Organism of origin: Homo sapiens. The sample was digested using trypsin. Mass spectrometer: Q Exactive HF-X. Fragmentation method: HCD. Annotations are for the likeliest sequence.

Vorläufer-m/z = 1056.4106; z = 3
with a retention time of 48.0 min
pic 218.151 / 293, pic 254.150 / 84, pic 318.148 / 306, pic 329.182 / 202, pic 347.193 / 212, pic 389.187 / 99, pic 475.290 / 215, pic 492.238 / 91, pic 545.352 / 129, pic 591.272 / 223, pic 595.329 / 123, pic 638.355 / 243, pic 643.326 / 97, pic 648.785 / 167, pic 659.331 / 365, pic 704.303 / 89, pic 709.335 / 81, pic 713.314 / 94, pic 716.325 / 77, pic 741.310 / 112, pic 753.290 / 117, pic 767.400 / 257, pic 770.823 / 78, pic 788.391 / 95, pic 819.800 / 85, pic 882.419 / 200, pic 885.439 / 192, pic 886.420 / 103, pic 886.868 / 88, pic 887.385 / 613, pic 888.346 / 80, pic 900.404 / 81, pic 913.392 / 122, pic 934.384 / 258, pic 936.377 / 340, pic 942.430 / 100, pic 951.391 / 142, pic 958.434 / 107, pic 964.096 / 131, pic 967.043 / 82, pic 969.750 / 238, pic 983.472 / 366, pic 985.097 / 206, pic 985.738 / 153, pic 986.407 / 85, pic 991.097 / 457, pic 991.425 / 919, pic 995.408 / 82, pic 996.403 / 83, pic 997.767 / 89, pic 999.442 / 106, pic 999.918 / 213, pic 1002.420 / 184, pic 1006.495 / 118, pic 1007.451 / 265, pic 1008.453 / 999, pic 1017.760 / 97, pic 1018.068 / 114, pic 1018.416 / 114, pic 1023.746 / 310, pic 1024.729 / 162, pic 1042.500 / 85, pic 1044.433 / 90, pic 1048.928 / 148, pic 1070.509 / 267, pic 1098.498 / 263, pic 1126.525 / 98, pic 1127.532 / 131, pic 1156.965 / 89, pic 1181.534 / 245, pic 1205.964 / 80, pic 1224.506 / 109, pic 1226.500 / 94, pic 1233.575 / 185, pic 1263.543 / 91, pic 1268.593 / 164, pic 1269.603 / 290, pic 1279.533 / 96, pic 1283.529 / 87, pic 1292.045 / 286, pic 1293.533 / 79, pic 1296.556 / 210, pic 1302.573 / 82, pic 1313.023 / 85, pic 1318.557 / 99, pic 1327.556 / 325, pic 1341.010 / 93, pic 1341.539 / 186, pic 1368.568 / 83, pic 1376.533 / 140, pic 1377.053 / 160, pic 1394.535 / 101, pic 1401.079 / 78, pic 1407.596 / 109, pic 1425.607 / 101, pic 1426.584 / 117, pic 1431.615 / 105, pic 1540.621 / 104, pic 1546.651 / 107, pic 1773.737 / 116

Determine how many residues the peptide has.
27 residues long.

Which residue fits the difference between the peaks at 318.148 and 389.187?
The interval measures 71.039 and matches alanine (A), residue mass 71.037.

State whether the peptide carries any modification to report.
Yes, it carries oxidation on M3, phosphorylation on S13 and phosphorylation on T18.

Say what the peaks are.
y2 +AK = 218.151, y3 +E = 347.193, y4 +K = 475.290, y5 +Y = 638.355, y6 +E = 767.400, y7 +D = 882.419, y8 +T = 983.472, y8^2 = 492.238, y9 +D = 1098.498, y10 +T[Phospho] = 1279.533, y11 +D = 1394.535, y13^2 +DE = 819.800, b3 +GLM[Oxidation] = 318.148, b4 +A = 389.187, b7 +GGR = 659.331, b9 +PE = 885.439, b11 +GQ = 1070.509, b12 +Y = 1233.575, y3-H2O = 329.182, y10-H3PO4 = 1181.534, y10-H3PO4^2 = 591.272, y11-H3PO4 = 1296.556, y11-H2O = 1376.533, y11-H3PO4^2 = 648.785, y12-H3PO4 = 1425.607, y12-H3PO4^2 = 713.314, y12-H2O^2 = 753.290, y13-H3PO4 = 1540.621, y13-H3PO4^2 = 770.823, y20-H3PO4^2 = 1205.964, y23-H3PO4^2 = 1341.010, b3-CH4SO = 254.150, b7-CH4SO = 595.329, b13-H3PO4 = 1302.573, b14-H3PO4 = 1431.615, b14-H3PO4^2 = 716.325, b15-H3PO4 = 1546.651, p-H3PO4^3 = 1023.746

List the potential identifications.
GLM[Oxidation]AGGRPEGQYS[Phospho]EDEDT[Phospho]DTDEYKEAK (99%)

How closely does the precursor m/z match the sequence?
Theory gives m/z 1056.4073; the error is then +3.2 ppm.